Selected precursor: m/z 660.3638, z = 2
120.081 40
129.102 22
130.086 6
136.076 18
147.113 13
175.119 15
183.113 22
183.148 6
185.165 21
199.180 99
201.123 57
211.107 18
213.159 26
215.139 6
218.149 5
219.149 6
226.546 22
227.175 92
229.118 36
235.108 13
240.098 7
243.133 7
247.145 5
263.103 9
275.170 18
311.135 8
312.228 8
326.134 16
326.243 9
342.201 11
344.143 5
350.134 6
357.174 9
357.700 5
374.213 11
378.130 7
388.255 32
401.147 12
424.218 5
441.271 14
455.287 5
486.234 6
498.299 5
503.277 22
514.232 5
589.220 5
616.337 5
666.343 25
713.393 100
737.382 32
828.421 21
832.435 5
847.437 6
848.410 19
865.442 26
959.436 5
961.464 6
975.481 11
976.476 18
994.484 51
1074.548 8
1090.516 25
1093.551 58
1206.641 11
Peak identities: 199.180 -> a2, 227.175 -> b2, 1093.551 -> y10, 201.123 -> y2-NH3, 994.484 -> y9, 388.255 -> y4, 737.382 -> y7, 865.442 -> y8, 213.159 -> int(LV), 666.343 -> y6, 129.102 -> y1-H2O, 503.277 -> y5, 185.165 -> int(LV-CO), 848.410 -> y8-NH3, 136.076 -> imm Y, 275.170 -> y3, 976.476 -> y9-H2O, 147.113 -> y1, 235.108 -> int(AY), 342.201 -> int(LVE), 1206.641 -> y11, 357.174 -> int(VEQ), 326.243 -> b3, 130.086 -> y1-NH3, 350.134 -> int(AYD), 847.437 -> y8-H2O, 424.218 -> y8-H2O++, 455.287 -> b4, 218.149 -> y2
Putative peptide: ILVEQAYDLGAK
How sure: 0.99
Mods: none | Formula: C60H98N14O19 | Calculated mass: 1318.7133 Da | Mass error: -0.2 ppm | Share of listed intensity explained: 60% | Bond coverage: 11 of 11 | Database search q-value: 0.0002 | Protein: Leucyl aminopeptidase (Aminopeptidase T) (Ferpe_0941, H9UC08) | Residues: 40-51 | Neutral mass: 1318.713 Da | Order not fixed by the main ion series: none
Further peaks fit a co-eluting peptide: EVDFDPIEAQR, charge 2, m/z 659.82; its peaks: 175.119 -> y1, 229.118 -> b2, 344.143 -> b3, 374.213 -> y3, 616.337 -> y5, 713.393 -> y6, 828.421 -> y7, 1090.516 -> y9

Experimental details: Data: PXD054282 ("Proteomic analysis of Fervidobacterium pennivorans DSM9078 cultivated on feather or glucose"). organism=Fervidobacterium pennivorans DSM 9078. Sample conditions: strain: DSM 9078; genome: CP003260. The peptides result from digestion with trypsin. Run on Orbitrap Exploris 480.